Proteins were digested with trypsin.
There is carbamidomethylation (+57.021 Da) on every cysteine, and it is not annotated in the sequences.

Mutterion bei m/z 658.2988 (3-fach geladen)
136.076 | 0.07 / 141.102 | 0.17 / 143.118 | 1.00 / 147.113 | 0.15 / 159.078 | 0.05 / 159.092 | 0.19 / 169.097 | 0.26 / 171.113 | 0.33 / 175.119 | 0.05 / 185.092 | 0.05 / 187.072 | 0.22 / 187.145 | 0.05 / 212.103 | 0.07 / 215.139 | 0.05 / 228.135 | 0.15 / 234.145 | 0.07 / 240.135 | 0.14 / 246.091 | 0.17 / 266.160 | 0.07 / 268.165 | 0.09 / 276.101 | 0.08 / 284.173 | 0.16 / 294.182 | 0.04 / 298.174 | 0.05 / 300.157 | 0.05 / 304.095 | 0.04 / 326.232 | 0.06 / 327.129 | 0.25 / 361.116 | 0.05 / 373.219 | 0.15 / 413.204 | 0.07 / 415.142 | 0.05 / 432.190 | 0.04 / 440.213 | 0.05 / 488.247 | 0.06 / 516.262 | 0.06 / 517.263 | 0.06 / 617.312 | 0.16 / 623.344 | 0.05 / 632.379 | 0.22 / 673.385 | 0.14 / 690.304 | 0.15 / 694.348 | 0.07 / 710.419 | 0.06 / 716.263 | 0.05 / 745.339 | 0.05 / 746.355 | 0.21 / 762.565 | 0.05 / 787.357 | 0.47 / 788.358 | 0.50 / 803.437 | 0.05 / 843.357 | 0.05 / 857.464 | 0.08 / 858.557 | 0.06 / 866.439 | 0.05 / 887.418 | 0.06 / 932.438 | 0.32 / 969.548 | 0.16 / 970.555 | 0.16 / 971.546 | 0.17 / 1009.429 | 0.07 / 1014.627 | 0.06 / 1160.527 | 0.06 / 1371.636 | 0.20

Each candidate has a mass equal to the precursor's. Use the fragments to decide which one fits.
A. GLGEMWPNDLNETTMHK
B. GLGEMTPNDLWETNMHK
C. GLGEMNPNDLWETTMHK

Selected: C, GLGEMNPNDLWETTMHK. The b and y ions that match come to 7 for A, 4 for B and 10 for C.

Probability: 0.99
What each peak is:
147.113	y1
284.173	y2
516.262	y4
617.312	y5
746.355	y6
932.438	y7
1160.527	y9
1371.636	y11
171.113	b2
228.135	b3
266.160	y2-H2O
300.157	y5-H2O^2+
143.118	a2
327.129	internal-PND
440.213	internal-PNDL
159.092	immonium W